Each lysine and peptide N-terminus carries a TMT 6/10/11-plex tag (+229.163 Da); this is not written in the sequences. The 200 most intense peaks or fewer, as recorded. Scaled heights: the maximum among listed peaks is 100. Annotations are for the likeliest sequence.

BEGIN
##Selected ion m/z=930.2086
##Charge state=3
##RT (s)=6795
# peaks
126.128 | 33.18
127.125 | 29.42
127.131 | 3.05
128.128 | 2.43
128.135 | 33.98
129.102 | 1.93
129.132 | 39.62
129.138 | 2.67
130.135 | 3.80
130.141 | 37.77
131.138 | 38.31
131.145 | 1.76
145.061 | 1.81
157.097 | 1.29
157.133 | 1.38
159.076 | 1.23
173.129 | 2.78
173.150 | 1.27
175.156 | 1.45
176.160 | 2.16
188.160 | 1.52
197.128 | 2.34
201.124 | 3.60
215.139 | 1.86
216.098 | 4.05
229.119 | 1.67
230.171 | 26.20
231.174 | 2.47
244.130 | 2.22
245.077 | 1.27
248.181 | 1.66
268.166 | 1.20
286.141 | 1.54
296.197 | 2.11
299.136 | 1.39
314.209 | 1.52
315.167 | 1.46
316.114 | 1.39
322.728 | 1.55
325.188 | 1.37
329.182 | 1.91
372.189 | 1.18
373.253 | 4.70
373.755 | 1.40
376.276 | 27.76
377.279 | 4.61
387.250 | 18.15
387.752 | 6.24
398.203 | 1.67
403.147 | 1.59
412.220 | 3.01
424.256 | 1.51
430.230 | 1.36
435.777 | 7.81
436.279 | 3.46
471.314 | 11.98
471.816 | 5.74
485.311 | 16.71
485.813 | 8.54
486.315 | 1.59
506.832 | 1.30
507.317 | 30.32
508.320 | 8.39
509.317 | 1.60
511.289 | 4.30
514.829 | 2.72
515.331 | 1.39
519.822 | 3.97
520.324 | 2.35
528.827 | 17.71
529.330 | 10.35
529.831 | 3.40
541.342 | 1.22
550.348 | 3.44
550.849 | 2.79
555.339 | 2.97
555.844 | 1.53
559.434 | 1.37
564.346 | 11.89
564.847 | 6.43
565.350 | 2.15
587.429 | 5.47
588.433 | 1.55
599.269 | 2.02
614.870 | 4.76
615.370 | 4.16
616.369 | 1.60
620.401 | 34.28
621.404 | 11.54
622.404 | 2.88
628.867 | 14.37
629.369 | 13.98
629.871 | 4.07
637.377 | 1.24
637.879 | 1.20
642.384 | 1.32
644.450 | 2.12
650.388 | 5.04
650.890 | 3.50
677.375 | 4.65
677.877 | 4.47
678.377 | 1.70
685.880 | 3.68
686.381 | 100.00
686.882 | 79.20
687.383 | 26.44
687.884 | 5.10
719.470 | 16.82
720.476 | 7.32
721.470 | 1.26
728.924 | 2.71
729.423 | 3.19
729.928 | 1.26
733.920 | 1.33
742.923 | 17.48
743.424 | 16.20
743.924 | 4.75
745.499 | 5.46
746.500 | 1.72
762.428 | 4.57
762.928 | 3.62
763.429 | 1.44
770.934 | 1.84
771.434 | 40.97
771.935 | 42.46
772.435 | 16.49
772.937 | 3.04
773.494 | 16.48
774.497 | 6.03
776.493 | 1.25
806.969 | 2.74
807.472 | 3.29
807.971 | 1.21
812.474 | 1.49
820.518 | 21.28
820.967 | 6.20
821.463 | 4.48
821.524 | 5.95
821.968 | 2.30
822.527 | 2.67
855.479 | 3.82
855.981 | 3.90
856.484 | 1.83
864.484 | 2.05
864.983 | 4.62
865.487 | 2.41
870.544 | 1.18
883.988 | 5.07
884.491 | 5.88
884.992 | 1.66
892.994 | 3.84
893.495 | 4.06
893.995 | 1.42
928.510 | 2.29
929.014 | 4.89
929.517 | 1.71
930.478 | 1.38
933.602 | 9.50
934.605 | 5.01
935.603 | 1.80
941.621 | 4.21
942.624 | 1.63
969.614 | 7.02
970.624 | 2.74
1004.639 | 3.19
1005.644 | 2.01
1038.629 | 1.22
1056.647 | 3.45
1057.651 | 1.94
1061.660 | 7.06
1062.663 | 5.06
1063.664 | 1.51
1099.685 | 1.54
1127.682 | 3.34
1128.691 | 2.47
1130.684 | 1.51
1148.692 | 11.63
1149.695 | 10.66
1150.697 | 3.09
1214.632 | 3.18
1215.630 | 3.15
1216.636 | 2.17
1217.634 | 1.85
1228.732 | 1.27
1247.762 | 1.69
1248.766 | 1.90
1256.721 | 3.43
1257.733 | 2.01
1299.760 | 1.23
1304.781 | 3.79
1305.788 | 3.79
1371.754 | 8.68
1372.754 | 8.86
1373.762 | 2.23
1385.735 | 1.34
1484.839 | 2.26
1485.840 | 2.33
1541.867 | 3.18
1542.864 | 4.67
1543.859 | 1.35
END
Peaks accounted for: 126.128 is reporter | 127.125 is reporter | 127.131 is reporter | 128.128 is reporter | 128.135 is reporter | 129.102 is internal-GV-CO | 129.132 is reporter | 129.138 is reporter | 130.135 is reporter | 130.141 is reporter | 131.138 is reporter | 131.145 is reporter | 145.061 is internal-SG | 157.097 is internal-GV | 159.076 is internal-SA | 173.129 is internal-TV-CO | 197.128 is internal-PV | 201.124 is internal-TV | 215.139 is internal-LT | 216.098 is internal-SGA | 229.119 is internal-DL | 230.171 is intact tag | 231.174 is intact tag 13C | 244.130 is internal-GVS | 245.077 is internal-ED | 286.141 is internal-DLG | 296.197 is internal-LTV-H2O | 314.209 is internal-LTV | 315.167 is internal-VSGA | 316.114 is internal-AED | 322.728 is b2++ | 329.182 is internal-SGAL | 376.276 is y1+ | 377.279 is y1+ 13C | 387.250 is b3++ | 387.752 is b3++ 13C | 403.147 is internal-SAED | 435.777 is b4++ | 436.279 is b4++ 13C | 485.311 is b5++ | 485.813 is b5++ 13C | 486.315 is b5++ 13C2 | 507.317 is y2+ | 508.320 is y2+ 13C | 519.822 is b6-H2O++ | 520.324 is b6-H2O++ 13C | 528.827 is b6++ | 529.330 is b6++ 13C | 529.831 is b6++ 13C2 | 555.339 is b7-H2O++ | 555.844 is b7-H2O++ 13C | 559.434 is a1+ | 564.346 is b7++ | 564.847 is b7++ 13C | 565.350 is b7++ 13C2 | 587.429 is b1+ | 588.433 is b1+ 13C | 599.269 is internal-PVSAED | 620.401 is y3+ | 621.404 is y3+ 13C | 622.404 is y3+ 13C2 | 628.867 is b8++ | 629.369 is b8++ 13C | 629.871 is b8++ 13C2 | 644.450 is b2+ | 677.375 is b9-H2O++ | 677.877 is b9-H2O++ 13C | 678.377 is b9-H2O++ 13C2 | 686.381 is b9++ | 686.882 is b9++ 13C | 687.383 is b9++ 13C2 | 687.884 is b9++ 13C3 | 719.470 is y4+ | 720.476 is y4+ 13C | 733.920 is b10-H2O++ | 742.923 is b10++ | 743.424 is b10++ 13C | 743.924 is b10++ 13C2 | 745.499 is a3+ | 746.500 is a3+ 13C | 762.428 is b11-H2O++ | 762.928 is b11-H2O++ 13C | 763.429 is b11-H2O++ 13C2 | 771.434 is b11++ | 771.935 is b11++ 13C | 772.435 is b11++ 13C2 | 772.937 is b11++ 13C3 | 773.494 is b3+ | 774.497 is b3+ 13C | 820.518 is y5+ | 820.967 is b12++ | 821.463 is b12++ 13C | 821.524 is y5+ 13C | 821.968 is b12++ 13C2 | 822.527 is y5+ 13C2 | 855.479 is b13-H2O++ | 855.981 is b13-H2O++ 13C | 856.484 is b13-H2O++ 13C2 | 864.484 is b13++ | 870.544 is b4+ | 883.988 is b14-H2O++ | 884.491 is b14-H2O++ 13C | 884.992 is b14-H2O++ 13C2 | 892.994 is b14++ | 893.495 is b14++ 13C | 893.995 is b14++ 13C2 | 928.510 is b15++ | 929.014 is b15++ 13C | 929.517 is b15++ 13C2 | 933.602 is y6+ | 934.605 is y6+ 13C | 935.603 is y6+ 13C2 | 941.621 is a5+ | 942.624 is a5+ 13C | 969.614 is b5+ | 970.624 is b5+ 13C | 1004.639 is y7+ | 1005.644 is y7+ 13C | 1038.629 is b6-H2O+ | 1056.647 is b6+ | 1057.651 is b6+ 13C | 1061.660 is y8+ | 1062.663 is y8+ 13C | 1063.664 is y8+ 13C2 | 1099.685 is a7+ | 1127.682 is b7+ | 1128.691 is b7+ 13C | 1130.684 is y9-H2O+ | 1148.692 is y9+ | 1149.695 is y9+ 13C | 1150.697 is y9+ 13C2 | 1228.732 is a8+ | 1247.762 is y10+ | 1248.766 is y10+ 13C | 1256.721 is b8+ | 1257.733 is b8+ 13C | 1304.781 is y11+ | 1305.788 is y11+ 13C | 1371.754 is b9+ | 1372.754 is b9+ 13C | 1373.762 is b9+ 13C2 | 1484.839 is b10+ | 1485.840 is b10+ 13C | 1541.867 is b11+ | 1542.864 is b11+ 13C | 1543.859 is b11+ 13C2
Candidate sequences: {"KGEPVSAEDLGVSGALTVLMK": "99%"}
PTMs: only the fixed ones; Chemical formula: C115[13C]12H217N26[15N]3O37S; Precursor mass error: +0.5 ppm; Matched intensity: 90%; Bond coverage: 20 of 20; From protein: C-1-tetrahydrofolate synthase, cytoplasmic (MTHFD1, P11586); Residues: 596-616; Residues the ladder does not order: none

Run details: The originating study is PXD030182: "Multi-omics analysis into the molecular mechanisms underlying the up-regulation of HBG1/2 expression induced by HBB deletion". In terms of species, the sample is from Homo sapiens. Sample details: strain: HUDEP2; material: cells; mixed conditions: wild type and HBB knockout. The protein sample was treated with trypsin for digestion. The fragmentation method was HCD, and the measurements were made on LTQ Orbitrap.